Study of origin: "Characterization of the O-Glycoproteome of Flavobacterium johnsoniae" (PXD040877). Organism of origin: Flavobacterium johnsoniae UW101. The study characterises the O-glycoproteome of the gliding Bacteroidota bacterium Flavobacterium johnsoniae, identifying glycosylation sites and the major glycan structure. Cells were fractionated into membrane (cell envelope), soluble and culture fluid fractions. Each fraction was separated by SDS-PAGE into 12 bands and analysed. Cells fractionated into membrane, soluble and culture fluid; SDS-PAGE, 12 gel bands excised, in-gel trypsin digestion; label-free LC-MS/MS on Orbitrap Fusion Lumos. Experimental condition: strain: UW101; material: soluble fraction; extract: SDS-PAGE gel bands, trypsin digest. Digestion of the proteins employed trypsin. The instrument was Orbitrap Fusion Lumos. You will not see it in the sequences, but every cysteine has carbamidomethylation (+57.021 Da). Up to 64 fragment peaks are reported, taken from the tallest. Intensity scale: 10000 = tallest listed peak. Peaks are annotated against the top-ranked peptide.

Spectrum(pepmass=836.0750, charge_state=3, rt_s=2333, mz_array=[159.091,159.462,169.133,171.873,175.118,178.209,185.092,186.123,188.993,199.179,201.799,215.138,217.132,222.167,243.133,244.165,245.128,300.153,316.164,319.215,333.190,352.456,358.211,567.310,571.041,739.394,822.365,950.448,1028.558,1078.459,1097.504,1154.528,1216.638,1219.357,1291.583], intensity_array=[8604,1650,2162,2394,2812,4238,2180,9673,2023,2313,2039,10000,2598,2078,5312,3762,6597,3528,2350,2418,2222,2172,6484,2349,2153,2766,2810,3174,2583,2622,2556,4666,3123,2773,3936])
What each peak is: y(2) +WK (333.19); y(8) (950.45); y(9) +F (1097.50); y(10) +G (1154.53); y(11) +H (1291.58); b(2) +IE (243.13); b(3) +G (300.15); y(2)-NH3 (316.16); a(2) (215.14); internal-PFI (358.21); internal-PFIIMH (739.39); imm(W) (159.09)
Candidate peptides:
- IEGEGKPFIIMHGFLGMSDNWK: 90%
Modifications: none; Monoisotopic mass: 2505.2185 Da; Precursor mass error: -6.1 ppm; Cleavages seen: 7 of 21; Protein match: Peptidase family S33-like protein (Fjoh_1699, A5FJ84); Location: 6-27; Protein's organism: Flavobacterium johnsoniae; Neutral mass: 2505.203 Da